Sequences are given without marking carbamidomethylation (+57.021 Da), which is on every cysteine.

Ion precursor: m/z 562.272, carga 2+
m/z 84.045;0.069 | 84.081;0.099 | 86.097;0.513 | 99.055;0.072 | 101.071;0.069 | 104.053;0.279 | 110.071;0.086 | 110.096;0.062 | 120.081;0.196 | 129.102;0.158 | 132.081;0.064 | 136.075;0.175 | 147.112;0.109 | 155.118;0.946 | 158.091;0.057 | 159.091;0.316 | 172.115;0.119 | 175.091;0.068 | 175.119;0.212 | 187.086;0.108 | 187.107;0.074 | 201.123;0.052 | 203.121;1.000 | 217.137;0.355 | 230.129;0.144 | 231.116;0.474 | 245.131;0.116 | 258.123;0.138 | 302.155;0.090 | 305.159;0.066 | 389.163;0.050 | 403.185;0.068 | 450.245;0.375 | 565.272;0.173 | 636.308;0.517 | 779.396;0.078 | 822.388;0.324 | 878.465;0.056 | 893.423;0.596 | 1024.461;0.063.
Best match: VMAWADQFR
Reliability: 99%
PTMs: none | Chemical formula: C51H74N14O13S | Calculated mass: 1122.5280 Da | Bonds covered: 7 of 8 | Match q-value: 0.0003 | Neutral mass: 1122.529 Da | Residues whose order the peaks leave open: Q7-F8
Fragment matches:
m/z 84.045;0.069 immonium Q-NH3 | 84.081;0.099 ? | 86.097;0.513 ? | 99.055;0.072 ? | 101.071;0.069 immonium Q | 104.053;0.279 immonium M | 110.071;0.086 ? | 110.096;0.062 ? | 120.081;0.196 immonium F | 129.102;0.158 ? | 132.081;0.064 ? | 136.075;0.175 ? | 147.112;0.109 ? | 155.118;0.946 ? | 158.091;0.057 y1-NH3 | 159.091;0.316 immonium W | 172.115;0.119 ? | 175.091;0.068 ? | 175.119;0.212 y1 | 187.086;0.108 ? | 187.107;0.074 ? | 201.123;0.052 ? | 203.121;1.000 a2 | 217.137;0.355 ? | 230.129;0.144 internal-AW-CO | 231.116;0.474 b2 | 245.131;0.116 ? | 258.123;0.138 internal-AW | 302.155;0.090 b3 | 305.159;0.066 y2-NH3 | 389.163;0.050 internal-MAW | 403.185;0.068 y6-NH3++ | 450.245;0.375 y3 | 565.272;0.173 y4 | 636.308;0.517 y5 | 779.396;0.078 ? | 822.388;0.324 y6 | 878.465;0.056 ? | 893.423;0.596 y7 | 1024.461;0.063 y8.

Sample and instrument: The sample: organism: human gut metagenome; material: feces. Protein digestion was performed with trypsin. MS/MS acquired on Q Exactive HF.